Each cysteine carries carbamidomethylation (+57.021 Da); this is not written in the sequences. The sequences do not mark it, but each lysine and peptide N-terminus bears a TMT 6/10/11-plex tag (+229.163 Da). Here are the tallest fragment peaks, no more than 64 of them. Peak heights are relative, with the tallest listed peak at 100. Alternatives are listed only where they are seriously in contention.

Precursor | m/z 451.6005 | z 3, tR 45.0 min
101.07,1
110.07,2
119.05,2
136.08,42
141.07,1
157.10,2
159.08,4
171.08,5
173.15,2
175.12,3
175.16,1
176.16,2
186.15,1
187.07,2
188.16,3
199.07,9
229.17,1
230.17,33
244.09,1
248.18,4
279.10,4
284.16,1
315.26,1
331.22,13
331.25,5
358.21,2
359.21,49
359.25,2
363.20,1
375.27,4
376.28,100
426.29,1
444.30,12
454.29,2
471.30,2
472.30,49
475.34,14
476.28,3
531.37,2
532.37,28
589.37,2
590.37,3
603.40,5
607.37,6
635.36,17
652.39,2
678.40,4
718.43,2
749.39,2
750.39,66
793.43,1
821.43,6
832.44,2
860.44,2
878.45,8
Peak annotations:
ion	m/z
y1	376.28
y2	475.34
y3	532.37
y4	603.40
y5	718.43
b1	359.21
b2	472.30
b3	635.36
b4	750.39
b5	821.43
b6	878.45
y1-NH3	359.25
b2-H2O	454.29
b6-H2O	860.44
a1	331.22
a2	444.30
a3	607.37
a5	793.43
internal GV	157.10
internal DA-CO	159.08
internal DA	187.07
internal DAG	244.09
internal YD	279.10
immonium Y	136.08
tag ion	230.17
Peptide: ELYDAGVK
Confidence: 0.99
Could also be: none
Mods: only the fixed ones
Theoretical neutral mass: 1351.7753 Da
Precursor error: +3.2 ppm
Explained intensity: 87%
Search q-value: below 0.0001
From protein: Annexin A2 (Anxa2, P07356)
Taxon: Mus musculus
Measured neutral mass: 1351.780 Da
Order not fixed by the main ion series: none

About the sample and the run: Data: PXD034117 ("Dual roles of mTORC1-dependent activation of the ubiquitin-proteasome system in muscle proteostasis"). The sample analysed here came from Mus musculus. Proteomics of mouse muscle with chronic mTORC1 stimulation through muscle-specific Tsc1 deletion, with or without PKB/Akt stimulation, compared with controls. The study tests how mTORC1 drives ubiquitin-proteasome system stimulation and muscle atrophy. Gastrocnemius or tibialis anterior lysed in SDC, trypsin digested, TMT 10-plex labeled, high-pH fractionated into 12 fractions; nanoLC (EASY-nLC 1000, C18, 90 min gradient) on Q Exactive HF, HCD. Recorded for this sample: material: skeletal muscle. The protease here was trypsin. Mass spectrometer: Q Exactive HF.